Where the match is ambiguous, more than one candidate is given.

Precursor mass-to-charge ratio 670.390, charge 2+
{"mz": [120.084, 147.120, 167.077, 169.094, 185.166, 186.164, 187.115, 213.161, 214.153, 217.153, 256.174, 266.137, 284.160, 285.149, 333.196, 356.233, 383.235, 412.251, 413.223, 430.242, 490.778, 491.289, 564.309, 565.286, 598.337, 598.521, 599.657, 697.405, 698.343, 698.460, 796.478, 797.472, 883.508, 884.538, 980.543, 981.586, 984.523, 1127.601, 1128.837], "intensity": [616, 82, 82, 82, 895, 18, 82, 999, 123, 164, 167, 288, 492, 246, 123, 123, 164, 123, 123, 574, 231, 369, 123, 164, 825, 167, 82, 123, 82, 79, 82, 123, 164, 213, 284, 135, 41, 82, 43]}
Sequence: VIFPSVVPAPWK, 99%
Elemental formula: C68H102N14O14
Theoretical neutral mass: 1338.7700 Da
Share of listed intensity explained: 60%
Protein match: Vitellogenin (Vg, B6ZIV7)
Position in protein: 1403-1414
Organism: Ornithodoros moubata
Measured neutral mass: 1338.765 Da
Peak labels: 169.09 is int. PA; 185.17 is a2; 213.16 is b2; 284.16 is int. PSV; 333.20 is y2; 383.24 is int. PSVV; 413.22 is y3-NH3; 430.24 is y3; 490.78 is y9^2; 564.31 is y10^2; 598.34 is y5; 697.41 is y6; 796.48 is y7; 883.51 is y8; 980.54 is y9; 1127.60 is y10

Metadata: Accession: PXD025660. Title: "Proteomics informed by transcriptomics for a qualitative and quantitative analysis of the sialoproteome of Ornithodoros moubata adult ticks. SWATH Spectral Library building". Sample source (organism): Ornithodoros moubata. Conditions of this sample: material: saliva; time: adult, newly moulted, 4 months old; treatment: pilocarpine-stimulated salivation. Proteolysis: trypsin. The data come from TripleTOF 6600.